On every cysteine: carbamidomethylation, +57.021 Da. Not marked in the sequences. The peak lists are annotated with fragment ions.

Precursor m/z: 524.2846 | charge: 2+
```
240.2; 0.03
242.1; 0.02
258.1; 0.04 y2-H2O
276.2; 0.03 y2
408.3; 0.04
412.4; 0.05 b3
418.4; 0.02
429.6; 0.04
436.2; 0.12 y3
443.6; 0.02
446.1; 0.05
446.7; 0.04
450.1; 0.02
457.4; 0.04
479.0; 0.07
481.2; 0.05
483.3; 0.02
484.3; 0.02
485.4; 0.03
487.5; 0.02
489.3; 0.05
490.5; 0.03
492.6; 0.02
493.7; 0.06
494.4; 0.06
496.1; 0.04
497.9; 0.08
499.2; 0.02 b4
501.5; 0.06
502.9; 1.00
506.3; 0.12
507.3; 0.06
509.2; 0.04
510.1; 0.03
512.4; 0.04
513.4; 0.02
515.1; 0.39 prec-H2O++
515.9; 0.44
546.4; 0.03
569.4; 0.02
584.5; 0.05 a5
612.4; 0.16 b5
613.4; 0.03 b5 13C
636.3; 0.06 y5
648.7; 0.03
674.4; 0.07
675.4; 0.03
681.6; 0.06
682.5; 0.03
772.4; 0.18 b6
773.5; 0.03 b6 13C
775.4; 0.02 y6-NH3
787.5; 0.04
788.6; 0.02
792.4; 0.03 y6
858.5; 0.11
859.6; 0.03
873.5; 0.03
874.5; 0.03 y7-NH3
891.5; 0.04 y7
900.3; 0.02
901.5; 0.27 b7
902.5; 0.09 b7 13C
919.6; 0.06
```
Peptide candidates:
* [Carbamyl]-IVRSICEK	85%
Modified residues: carbamylation on the N-terminus | Theoretical neutral mass: 1046.5543 Da | Precursor mass error: +0.4 ppm | Bond coverage: 7 of 7 | Protein match: Threonine synthase (thrC, P04990) | Residues: 138-145 | Organism: Bacillus subtilis

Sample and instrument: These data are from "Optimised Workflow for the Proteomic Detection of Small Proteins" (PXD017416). Taxon: Bacillus subtilis subsp. subtilis str. 168. The proteins were cleaved with trypsin. The spectra were recorded with CID fragmentation. Low-resolution MS/MS; allow 0.5 m/z on fragment masses.